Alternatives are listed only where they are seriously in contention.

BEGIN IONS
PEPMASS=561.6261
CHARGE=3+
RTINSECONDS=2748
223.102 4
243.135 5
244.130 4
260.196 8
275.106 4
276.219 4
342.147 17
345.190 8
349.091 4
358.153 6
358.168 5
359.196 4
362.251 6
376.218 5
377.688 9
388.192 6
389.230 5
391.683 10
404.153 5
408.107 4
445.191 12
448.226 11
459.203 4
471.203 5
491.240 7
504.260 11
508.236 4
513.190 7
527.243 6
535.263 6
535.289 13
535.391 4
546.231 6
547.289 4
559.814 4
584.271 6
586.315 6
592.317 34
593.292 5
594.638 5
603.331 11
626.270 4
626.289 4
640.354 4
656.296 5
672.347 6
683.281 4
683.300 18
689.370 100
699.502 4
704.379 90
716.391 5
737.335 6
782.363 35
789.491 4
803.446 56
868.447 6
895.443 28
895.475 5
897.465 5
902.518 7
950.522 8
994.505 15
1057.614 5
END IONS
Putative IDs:
  [Carbamidomethyl]-LC[Carbamidomethyl]SAHGVLVPGGFGVR (unlikely)
Marked peaks: y7 (689.370), b7 (782.363), y6 (592.317), b8 (895.443), b6²⁺ (342.147), b9 (994.505), b8²⁺ (448.226), b7²⁺ (391.683), y7²⁺ (345.190), y7-NH3 (672.347), b4-H2O (471.203), y11 (1057.614), b5 (626.270)

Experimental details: The sample was sourced from Homo sapiens. Recorded for this sample: strain: FreeStyle 293-F; material: cells; treatment: vehicle (DMSO); time: 10 min. The digesting enzyme was trypsin.